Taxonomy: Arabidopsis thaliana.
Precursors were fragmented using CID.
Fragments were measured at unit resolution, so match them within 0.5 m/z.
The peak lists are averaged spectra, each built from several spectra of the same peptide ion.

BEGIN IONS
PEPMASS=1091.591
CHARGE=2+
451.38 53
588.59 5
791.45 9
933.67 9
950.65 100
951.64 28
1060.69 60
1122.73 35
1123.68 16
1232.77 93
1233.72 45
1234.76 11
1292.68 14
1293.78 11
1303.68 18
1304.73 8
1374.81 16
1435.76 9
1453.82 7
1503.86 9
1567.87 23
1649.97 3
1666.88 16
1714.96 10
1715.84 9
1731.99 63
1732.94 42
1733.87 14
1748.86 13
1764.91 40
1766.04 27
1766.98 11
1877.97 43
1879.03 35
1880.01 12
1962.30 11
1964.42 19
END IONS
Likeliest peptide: [+304.2054]-IVVNC[+57.0215]GIGDAAQNDK[+304.2054] (99%)
PTMs: an iTRAQ 8-plex tag on the N-terminus, carbamidomethylation on C5 and an iTRAQ 8-plex tag on K15
Elemental formula: C78[13C]14H156N26[15N]2O30S
Intensity explained: 76%
Cleavages seen: 7 of 14
Protein: Large ribosomal subunit protein uL5c (RPL5, O04603)
Protein positions: 89-103
Organism: Arabidopsis thaliana
Interpreted peaks:
m/z 451.38: y1
m/z 950.65: y6
m/z 1122.73: y8
m/z 1292.68: y10
m/z 1764.91: y14
m/z 1060.69: b7
m/z 1232.77: b9
m/z 1303.68: b10
m/z 1374.81: b11
m/z 1731.99: b14
m/z 791.45: y4-NH3
m/z 933.67: y6-NH3
m/z 1435.76: y11-NH3
m/z 1714.96: b14-NH3
m/z 588.59: a3
m/z 951.64: y6 isotope
m/z 1123.68: y8 isotope
m/z 1233.72: b9 isotope
m/z 1293.78: y10 isotope
m/z 1304.73: b10 isotope
m/z 1715.84: b14-NH3 isotope
m/z 1732.94: b14 isotope
m/z 1766.04: y14 isotope